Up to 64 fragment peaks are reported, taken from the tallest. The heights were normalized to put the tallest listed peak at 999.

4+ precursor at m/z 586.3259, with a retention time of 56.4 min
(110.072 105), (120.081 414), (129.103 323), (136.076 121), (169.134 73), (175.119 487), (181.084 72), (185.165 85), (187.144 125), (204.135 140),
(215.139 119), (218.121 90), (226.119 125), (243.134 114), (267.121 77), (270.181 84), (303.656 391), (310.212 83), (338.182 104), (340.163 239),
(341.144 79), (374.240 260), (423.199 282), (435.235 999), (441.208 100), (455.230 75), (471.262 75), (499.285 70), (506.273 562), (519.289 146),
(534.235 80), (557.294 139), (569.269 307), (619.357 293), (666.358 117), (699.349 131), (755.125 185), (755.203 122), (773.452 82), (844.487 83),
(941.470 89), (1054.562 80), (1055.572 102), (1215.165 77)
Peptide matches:
- TTHM[Oxidation]VLLEIIKEEGLLAPYR (0.90)
Modifications: oxidation on M4
Molecular formula: C106H176N26O31S
Precursor error: +1.3 ppm
Intensity explained: 50%
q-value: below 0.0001
Source protein: Peroxisomal membrane protein PMP34 (SLC25A17, O43808)
Protein's organism: Homo sapiens
Matched peaks: 110.072 Imm-H | 136.076 Imm-Y | 175.119 y1 | 215.139 int(LE-CO) | 218.121 y3 2+ | 243.134 int(LE) | 338.182 y2 | 340.163 b3 | 423.199 b4-CH4SO | 435.235 y3 | 506.273 y4 | 619.357 y5 | 699.349 b6 | 941.470 b8 | 1054.562 b9 | 1055.572 b9 M+1

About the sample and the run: Sample conditions: material: SDS-PAGE gel band of immunoprecipitate; treatment: immunoprecipitation with monoclonal antibody; extract: antibody pull-down, in-gel digest. Protein digestion was performed with trypsin. Spectra were acquired by HCD fragmentation.